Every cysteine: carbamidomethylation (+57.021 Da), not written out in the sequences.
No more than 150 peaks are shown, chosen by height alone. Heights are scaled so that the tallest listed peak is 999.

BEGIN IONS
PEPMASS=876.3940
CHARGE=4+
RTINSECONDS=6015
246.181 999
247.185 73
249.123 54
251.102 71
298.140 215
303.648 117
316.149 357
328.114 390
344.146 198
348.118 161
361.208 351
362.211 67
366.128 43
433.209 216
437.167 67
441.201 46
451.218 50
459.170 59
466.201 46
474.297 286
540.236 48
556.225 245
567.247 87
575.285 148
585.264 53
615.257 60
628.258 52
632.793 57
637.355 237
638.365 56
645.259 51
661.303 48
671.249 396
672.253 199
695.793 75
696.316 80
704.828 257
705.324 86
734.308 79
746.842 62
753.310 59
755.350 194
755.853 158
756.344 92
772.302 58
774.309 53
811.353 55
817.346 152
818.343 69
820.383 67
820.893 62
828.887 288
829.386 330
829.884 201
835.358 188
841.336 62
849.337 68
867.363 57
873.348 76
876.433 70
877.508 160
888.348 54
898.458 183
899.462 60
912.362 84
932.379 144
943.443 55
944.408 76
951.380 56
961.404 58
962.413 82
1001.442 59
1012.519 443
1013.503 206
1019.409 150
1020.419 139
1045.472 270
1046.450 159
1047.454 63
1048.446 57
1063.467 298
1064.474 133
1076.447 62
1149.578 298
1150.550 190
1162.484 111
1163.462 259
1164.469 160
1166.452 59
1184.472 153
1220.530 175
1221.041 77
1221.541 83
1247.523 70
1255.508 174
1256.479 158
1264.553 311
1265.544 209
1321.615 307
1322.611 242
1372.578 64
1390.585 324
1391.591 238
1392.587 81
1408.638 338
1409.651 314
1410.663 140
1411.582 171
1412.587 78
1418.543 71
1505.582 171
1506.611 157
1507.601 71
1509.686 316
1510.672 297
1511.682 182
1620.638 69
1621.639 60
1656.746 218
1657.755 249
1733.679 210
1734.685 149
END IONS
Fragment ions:
246.181	y2 +VK
361.208	y3 +D
474.297	y4 +L
637.355	y5 +Y
898.458	y7 +NF
1012.519	y8 +N
1149.578	y9 +H
575.285	y9(2+)
632.793	y10(2+) +N[Deamidated]
1321.615	y11 +G
661.303	y11(2+)
441.201	y11(3+)
1408.638	y12 +S
704.828	y12(2+)
1509.686	y13 +T
755.350	y13(2+)
1656.746	y14 +F
828.887	y14(2+)
1220.530	y21(2+)
316.149	b3 +LDS
962.413	b9
1063.467	b10 +T
1390.585	b13 +PDD
695.793	b13(2+)
1733.679	b16 +LDD
867.363	b16(2+)
696.316	y12-NH3(2+)
746.842	y13-NH3(2+)
820.383	y14-NH3(2+)
298.140	b3-H2O
944.408	b9-H2O
1045.472	b10-H2O
1372.578	b13-H2O
1506.611	b27-NH3(2+)
249.123	int. FT
251.102	int. SY
328.114	int. PDD
344.146	int. DDL
348.118	int. DSY-H2O
366.128	int. DSY
437.167	int. DSYA
459.170	int. DDLD
556.225	int. PDDLD
671.249	int. PDDLDD
247.185	y2 M+1
362.211	y3 M+1
672.253	int. PDDLDD M+1
705.324	y12(2+) M+1
755.853	y13(2+) M+1
829.386	y14(2+) M+1
829.884	y14(2+) M+2
899.462	y7 M+1
1064.474	b10 M+1
1221.041	y21(2+) M+1
1221.541	y21(2+) M+2
1322.611	y11 M+1
1391.591	b13 M+1
1392.587	b13 M+2
1409.651	y12 M+1
1410.663	y12 M+2
1657.755	y14 M+1
1734.685	b16 M+1
Interpretation: LDSYASSHTTPDDLDDIFTSGN[Deamidated]HNNFYLDVK, probability 60%; else LDSYASSHTTPDDLDDIFTSGNHN[Deamidated]NFYLDVK, probability 35%
Source protein: TcaA 4th domain-containing protein (IGS65_005415, A0AAX1JZY9) | Position in protein: 425-455 | Organism: Streptococcus mutans

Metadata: The material is from Streptococcus mutans serotype C. Digestion: trypsin. The measurements were made on Q Exactive HF.